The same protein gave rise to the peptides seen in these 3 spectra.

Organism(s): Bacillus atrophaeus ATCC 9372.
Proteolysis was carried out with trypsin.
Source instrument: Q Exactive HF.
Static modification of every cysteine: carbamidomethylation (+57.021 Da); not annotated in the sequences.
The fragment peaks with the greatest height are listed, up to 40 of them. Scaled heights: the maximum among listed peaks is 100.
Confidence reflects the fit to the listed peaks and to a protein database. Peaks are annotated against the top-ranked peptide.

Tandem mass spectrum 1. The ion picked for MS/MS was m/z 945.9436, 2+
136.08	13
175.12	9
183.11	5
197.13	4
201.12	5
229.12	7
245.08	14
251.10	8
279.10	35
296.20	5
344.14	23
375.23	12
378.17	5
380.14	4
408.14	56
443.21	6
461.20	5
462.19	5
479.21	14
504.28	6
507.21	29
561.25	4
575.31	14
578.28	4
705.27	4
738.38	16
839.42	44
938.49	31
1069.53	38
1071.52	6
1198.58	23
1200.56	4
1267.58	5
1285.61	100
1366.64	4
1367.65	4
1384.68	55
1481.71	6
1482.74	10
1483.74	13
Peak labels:
- 175.12: y1
- 375.23: y3
- 504.28: y4
- 575.31: y5
- 738.38: y6
- 839.42: y7
- 938.49: y8
- 1069.53: y9
- 1198.58: y10
- 1285.61: y11
- 1384.68: y12
- 1483.74: y13
- 279.10: b2
- 408.14: b3
- 507.21: b4
- 1367.65: y12-NH3
- 251.10: a2
- 380.14: a3
- 479.21: a4
- 183.11: internal VT-H2O
- 201.12: internal VT
- 229.12: internal EV
- 245.08: internal DE
- 344.14: internal DEV
- 443.21: internal DEVV
- 461.20: internal EMVT
- 136.08: Y immonium
Sequence: YDEVVSEMVTYAESLR (confidence 0.99)

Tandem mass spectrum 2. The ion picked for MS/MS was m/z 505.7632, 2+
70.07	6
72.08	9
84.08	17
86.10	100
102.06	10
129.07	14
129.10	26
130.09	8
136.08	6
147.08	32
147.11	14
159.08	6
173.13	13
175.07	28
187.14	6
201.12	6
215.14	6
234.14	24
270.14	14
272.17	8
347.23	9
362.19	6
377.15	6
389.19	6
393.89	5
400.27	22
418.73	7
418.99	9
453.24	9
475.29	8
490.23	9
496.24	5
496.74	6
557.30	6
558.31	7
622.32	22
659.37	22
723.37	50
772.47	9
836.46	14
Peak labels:
- 147.11: y1
- 234.14: y2
- 347.23: y3
- 475.29: y4
- 622.32: y5
- 723.37: y6
- 362.19: y6++
- 836.46: y7
- 418.73: y7++
- 175.07: b2
- 129.10: y1-H2O
- 130.09: y1-NH3
- 659.37: y6-CH4SO
- 453.24: y8-H2O++
- 270.14: b3-H2O
- 147.08: a2
- 173.13: internal SL-CO
- 187.14: internal LT-CO
- 201.12: internal SL
- 215.14: internal LT
- 377.15: internal TM[Oxidation]Q
- 490.23: internal LTM[Oxidation]Q
- 84.08: K-NH3 immonium
- 86.10: L/I immonium
Sequence: SSLTM[Oxidation]QISK (confidence 0.99)

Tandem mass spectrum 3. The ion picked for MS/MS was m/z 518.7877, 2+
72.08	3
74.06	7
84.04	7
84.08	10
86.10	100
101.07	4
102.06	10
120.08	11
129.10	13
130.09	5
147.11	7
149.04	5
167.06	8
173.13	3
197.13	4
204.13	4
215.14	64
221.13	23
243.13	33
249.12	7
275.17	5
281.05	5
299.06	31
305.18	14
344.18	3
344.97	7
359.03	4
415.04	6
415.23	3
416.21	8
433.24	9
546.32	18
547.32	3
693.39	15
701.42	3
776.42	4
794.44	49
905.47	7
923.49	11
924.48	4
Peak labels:
- 147.11: y1
- 305.18: y3
- 433.24: y4
- 546.32: y5
- 693.39: y6
- 794.44: y7
- 923.49: y8
- 243.13: b2
- 344.18: b3
- 129.10: y1-H2O
- 130.09: y1-NH3
- 415.23: y4-H2O
- 416.21: y4-NH3
- 776.42: y7-H2O
- 905.47: y8-H2O
- 215.14: a2
- 221.13: internal TF-CO
- 249.12: internal TF
- 74.06: T immonium
- 84.04: E-H2O immonium
- 84.08: K-NH3 immonium
- 86.10: L/I immonium
- 101.07: Q immonium
- 102.06: E immonium
- 120.08: F immonium
Sequence: LETFLQGTK (confidence 0.99)

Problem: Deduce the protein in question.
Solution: Aldehyde dehydrogenase (BATR1942_08325, A0ABM5LXD2).

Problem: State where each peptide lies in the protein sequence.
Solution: SSLTMQISK (2-10), LETFLQGTK (12-20), YDEVVSEMVTYAESLR (313-328).

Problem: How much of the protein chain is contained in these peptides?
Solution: The coverage comes to 34 of 495 residues, or 7%.